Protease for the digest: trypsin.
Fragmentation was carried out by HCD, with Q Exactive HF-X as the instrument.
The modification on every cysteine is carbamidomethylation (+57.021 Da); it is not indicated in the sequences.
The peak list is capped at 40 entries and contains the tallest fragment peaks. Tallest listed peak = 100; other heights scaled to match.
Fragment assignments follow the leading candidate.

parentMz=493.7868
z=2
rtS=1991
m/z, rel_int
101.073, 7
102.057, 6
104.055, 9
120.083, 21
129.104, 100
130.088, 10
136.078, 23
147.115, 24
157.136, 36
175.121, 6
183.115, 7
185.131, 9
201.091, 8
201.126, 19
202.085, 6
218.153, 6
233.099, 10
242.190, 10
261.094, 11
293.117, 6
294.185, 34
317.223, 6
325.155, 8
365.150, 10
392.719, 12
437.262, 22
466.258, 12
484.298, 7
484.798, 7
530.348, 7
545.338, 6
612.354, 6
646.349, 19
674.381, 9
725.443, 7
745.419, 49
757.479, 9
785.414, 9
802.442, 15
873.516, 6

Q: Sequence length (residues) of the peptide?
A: It has 9 residues.

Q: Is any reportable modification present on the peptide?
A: No modification to report.

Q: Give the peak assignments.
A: y1 +K 147.115 | y2 +A 218.153 | y3 +V 317.223 | y5 +VE 545.338 | y6 +E 674.381 | y7 +Q 802.442 | b2 +AI 185.131 | y1-H2O 129.104 | y1-NH3 130.088 | y2-NH3 201.126 | y7-NH3 785.414 | y7-H2O++ 392.719 | a2 157.136 | immonium Q 101.073 | immonium E 102.057

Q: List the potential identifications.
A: AIQEVEVAK
Reliability: very strong

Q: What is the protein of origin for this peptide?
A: CCA-adding enzyme (cca, A0AAW9JY30, Carnobacterium maltaromaticum), residues 280 to 288.

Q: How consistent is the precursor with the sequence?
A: The deviation from the calculated m/z of 493.7795 is +14.8 ppm.

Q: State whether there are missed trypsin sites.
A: Missed sites: 0.

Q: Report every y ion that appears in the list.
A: y1, y2, y3, y5, y6 and y7.